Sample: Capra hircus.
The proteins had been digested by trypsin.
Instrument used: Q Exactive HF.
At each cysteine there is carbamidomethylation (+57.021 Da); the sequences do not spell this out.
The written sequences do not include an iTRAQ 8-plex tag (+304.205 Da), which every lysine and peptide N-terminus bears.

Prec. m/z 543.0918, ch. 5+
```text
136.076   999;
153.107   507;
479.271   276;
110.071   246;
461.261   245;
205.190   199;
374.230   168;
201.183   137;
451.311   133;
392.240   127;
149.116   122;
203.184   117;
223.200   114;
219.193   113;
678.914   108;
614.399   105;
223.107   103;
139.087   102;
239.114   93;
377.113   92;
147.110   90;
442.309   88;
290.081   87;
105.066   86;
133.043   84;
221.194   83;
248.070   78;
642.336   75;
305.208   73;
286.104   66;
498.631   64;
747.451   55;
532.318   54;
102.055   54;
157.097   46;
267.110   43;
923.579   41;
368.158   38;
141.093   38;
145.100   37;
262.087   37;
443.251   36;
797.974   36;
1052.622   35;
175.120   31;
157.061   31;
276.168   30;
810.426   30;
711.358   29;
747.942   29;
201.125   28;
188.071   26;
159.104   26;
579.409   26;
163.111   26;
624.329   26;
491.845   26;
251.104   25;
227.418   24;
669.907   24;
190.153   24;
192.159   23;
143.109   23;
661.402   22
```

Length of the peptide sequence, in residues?
The peptide is 16 residues long.

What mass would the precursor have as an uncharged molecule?
From (m/z − 1.00728) × 5 we get 2710.423 Da.

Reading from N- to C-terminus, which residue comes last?
Lysine, written K.

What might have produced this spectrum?
SSYSCEVTHEGSTVKK (confidence 99%)

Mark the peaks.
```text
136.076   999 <imm. Y>;
153.107   507 <unassigned>;
479.271   276 <b2>;
110.071   246 <imm. H>;
461.261   245 <b2-H2O>;
205.190   199 <unassigned>;
374.230   168 <unassigned>;
201.183   137 <unassigned>;
451.311   133 <y1>;
392.240   127 <b1>;
149.116   122 <unassigned>;
203.184   117 <unassigned>;
223.200   114 <unassigned>;
219.193   113 <unassigned>;
678.914   108 <y7^2+>;
614.399   105 <y6^2+>;
223.107   103 <unassigned>;
139.087   102 <unassigned>;
239.114   93 <int. TH>;
377.113   92 <int. SCE>;
147.110   90 <unassigned>;
442.309   88 <y2^2+>;
290.081   87 <int. CE>;
105.066   86 <unassigned>;
133.043   84 <imm. C(cam)>;
221.194   83 <unassigned>;
248.070   78 <int. SC>;
642.336   75 <b3>;
305.208   73 <tag ion>;
286.104   66 <unassigned>;
498.631   64 <y8^3+>;
747.451   55 <y8^2+>;
532.318   54 <y9^3+>;
102.055   54 <imm. E>;
157.097   46 <unassigned>;
267.110   43 <int. HE>;
923.579   41 <unassigned>;
368.158   38 <unassigned>;
141.093   38 <unassigned>;
145.100   37 <unassigned>;
262.087   37 <unassigned>;
443.251   36 <unassigned>;
797.974   36 <y9^2+>;
1052.622   35 <unassigned>;
175.120   31 <unassigned>;
157.061   31 <unassigned>;
276.168   30 <unassigned>;
810.426   30 <unassigned>;
711.358   29 <b4-H2O>;
747.942   29 <unassigned>;
201.125   28 <unassigned>;
188.071   26 <unassigned>;
159.104   26 <unassigned>;
579.409   26 <unassigned>;
163.111   26 <unassigned>;
624.329   26 <b3-H2O>;
491.845   26 <y3^2+>;
251.104   25 <unassigned>;
227.418   24 <unassigned>;
669.907   24 <y7-H2O^2+>;
190.153   24 <unassigned>;
192.159   23 <unassigned>;
143.109   23 <unassigned>;
661.402   22 <unassigned>
```

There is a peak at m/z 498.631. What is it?
At m/z 498.631 the ion is y8^3+, which denotes the last 8 residues (HEGSTVKK), charge 3+.